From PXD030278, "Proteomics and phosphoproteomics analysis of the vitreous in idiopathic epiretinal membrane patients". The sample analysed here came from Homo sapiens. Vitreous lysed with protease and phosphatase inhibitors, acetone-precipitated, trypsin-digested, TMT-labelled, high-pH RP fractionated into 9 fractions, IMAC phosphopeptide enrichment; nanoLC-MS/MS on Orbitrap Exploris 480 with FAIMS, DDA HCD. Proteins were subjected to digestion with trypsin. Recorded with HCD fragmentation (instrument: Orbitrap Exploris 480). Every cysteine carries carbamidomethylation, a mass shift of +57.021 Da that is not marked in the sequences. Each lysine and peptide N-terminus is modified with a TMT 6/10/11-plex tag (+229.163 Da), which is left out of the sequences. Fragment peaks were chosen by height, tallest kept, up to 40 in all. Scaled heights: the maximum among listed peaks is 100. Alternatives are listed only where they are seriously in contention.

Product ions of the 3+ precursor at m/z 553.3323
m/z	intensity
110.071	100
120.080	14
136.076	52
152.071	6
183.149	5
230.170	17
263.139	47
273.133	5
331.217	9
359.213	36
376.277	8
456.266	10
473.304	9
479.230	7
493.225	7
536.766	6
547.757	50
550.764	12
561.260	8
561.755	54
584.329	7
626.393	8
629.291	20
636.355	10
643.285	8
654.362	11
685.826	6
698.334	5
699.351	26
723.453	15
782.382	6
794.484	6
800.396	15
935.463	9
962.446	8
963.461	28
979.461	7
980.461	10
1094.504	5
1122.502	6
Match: EPPTPIAPPQLLR
Posterior probability: 0.99
Mods: only the fixed ones | Monoisotopic mass: 1656.9766 Da | Error: -0.9 ppm | Share of listed intensity explained: 18% | Bonds covered: 6 of 12 | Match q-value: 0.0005 | Protein match: Receptor-type tyrosine-protein phosphatase U (PTPRU, Q92729) | Residues: 284-296 | Taxon: Homo sapiens | Residues the ladder does not order: P3-T4, P5-I6, P9-R13
Fragment matches:
| m/z | ion |
|---|---|
| 230.170 | cleaved tag |
| 331.217 | a1 |
| 359.213 | b1 |
| 456.266 | b2 |
| 626.393 | y5 |
| 636.355 | b4-18 |
| 654.362 | b4 |
| 723.453 | y6 |
| 794.484 | y7 |